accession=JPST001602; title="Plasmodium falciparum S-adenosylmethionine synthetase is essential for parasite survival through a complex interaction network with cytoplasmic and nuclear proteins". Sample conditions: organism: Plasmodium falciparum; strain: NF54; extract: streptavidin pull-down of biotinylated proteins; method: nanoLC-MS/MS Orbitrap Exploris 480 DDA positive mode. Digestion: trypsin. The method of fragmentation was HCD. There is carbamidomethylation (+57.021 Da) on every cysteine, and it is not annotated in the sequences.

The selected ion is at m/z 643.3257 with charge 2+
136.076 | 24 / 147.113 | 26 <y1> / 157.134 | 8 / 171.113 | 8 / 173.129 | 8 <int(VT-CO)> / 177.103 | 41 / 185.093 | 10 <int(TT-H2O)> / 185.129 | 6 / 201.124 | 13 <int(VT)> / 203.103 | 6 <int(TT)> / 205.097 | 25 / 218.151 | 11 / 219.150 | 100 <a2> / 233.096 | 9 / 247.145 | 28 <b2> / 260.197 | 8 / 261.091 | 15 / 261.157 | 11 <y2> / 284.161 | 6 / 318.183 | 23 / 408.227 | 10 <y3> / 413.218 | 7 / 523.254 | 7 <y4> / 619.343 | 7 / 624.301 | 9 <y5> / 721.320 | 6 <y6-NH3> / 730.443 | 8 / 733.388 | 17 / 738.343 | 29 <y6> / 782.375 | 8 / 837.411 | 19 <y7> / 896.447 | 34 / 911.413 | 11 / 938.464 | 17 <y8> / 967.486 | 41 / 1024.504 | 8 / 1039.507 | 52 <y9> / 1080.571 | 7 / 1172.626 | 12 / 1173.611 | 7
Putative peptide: FVTTVNTDFNK (0.99)
PTMs: none
Chemical formula: C58H88N14O19
Precursor error: +1.4 ppm
Matched intensity: 50%
Cleavages seen: 9 of 10